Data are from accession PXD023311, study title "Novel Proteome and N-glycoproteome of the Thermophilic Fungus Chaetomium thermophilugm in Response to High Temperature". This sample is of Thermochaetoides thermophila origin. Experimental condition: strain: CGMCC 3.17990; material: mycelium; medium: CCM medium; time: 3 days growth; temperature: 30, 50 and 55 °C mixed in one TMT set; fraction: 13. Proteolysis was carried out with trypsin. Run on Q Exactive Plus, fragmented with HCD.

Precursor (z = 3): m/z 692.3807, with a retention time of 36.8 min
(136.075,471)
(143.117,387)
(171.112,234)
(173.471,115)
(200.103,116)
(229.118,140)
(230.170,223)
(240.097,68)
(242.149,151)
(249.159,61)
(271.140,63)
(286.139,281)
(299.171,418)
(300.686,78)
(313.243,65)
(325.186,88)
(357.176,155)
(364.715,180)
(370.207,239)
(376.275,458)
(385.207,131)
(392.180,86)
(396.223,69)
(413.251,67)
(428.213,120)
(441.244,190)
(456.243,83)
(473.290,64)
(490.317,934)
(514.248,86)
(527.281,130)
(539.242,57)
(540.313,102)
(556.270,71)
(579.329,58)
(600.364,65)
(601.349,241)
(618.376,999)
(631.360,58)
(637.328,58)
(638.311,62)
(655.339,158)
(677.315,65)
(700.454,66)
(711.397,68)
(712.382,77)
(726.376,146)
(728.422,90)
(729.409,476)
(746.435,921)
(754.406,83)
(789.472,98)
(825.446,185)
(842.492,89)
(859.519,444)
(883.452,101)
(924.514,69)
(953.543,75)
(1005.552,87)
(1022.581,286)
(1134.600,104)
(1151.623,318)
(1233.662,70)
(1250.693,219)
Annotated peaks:
Imm-Y	136.075
a2	143.117
b2	171.112
int(QA)	200.103
int(VE)	229.118
tag ion	230.170
int(IQ)	242.149
int(QAA)	271.140
int(AVD)	286.139
b3	299.171
int(AAVD)	357.176
b4	370.207
y1	376.275
int(VDAV)	385.207
int(VEY)	392.180
a5	413.251
b5	441.244
y2-NH3	473.290
y2	490.317
b6	540.313
y3-H2O	600.364
y3-NH3	601.349
y3	618.376
b7-H2O	637.328
b7-NH3	638.311
b7	655.339
b8	726.376
y4-H2O	728.422
y4-NH3	729.409
y4	746.435
b9	825.446
y5-NH3	842.492
y5	859.519
b10	924.514
y6-NH3	1005.552
y6	1022.581
y7-NH3	1134.600
y7	1151.623
y8-NH3	1233.662
y8	1250.693
Likeliest peptide: GIQAAVDAVVEYLQQNK(tmt)
Reliability: secure, 99%
PTMs: a TMT 6/10/11-plex tag on K17
Formula: C89[13C]4H152N23[15N]O29
Theoretical neutral mass: 2074.1262 Da
Mass error: -2.8 ppm
Share of listed intensity explained: 83%
Protein match: Mitochondrial heat shock protein 60-like protein (CTHT_0006080, G0RYB3)
Protein's organism: Chaetomium thermophilum
Neutral mass: 2074.120 Da
Stretches of unproven order: G1-I2